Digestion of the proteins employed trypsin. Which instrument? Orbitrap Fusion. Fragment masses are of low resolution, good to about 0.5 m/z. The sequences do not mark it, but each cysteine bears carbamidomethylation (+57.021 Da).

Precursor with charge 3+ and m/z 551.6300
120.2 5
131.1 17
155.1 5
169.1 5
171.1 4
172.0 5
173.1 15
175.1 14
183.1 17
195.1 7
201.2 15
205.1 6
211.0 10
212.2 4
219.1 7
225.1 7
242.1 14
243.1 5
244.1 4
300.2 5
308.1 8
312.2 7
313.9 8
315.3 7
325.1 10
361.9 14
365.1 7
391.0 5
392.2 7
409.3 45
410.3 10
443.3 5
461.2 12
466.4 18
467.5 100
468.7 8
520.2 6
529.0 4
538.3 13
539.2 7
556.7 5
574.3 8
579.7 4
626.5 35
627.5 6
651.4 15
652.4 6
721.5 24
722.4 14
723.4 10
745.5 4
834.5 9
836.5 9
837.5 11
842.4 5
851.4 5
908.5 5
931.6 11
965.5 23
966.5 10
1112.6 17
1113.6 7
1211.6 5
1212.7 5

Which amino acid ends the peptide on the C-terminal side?
It is arginine (R).

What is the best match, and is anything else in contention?
LQTVVFGGEALEPHR
How sure: 99%
Alternatives: none

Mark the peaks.
409.3 y3
965.5 y9
466.4 b9^2+
1112.6 y10
651.4 y5
242.1 b2
361.9 y6^2+
722.4 y6
175.1 y1
538.3 y4
931.6 b9
410.3 y3 isotope
966.5 y9 isotope
325.1 b3-18
1113.6 y10 isotope
225.1 b2-17
315.3 a3
312.2 y2
520.2 y4-18
205.1 y3^2+
652.4 y5 isotope
851.4 y7
120.2 Imm-F
1211.6 y11
556.7 y10^2+
908.5 y8
745.5 b7

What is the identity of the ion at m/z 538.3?
The peak at m/z 538.3 is y4: the last 4 residues (EPHR), charge 1+.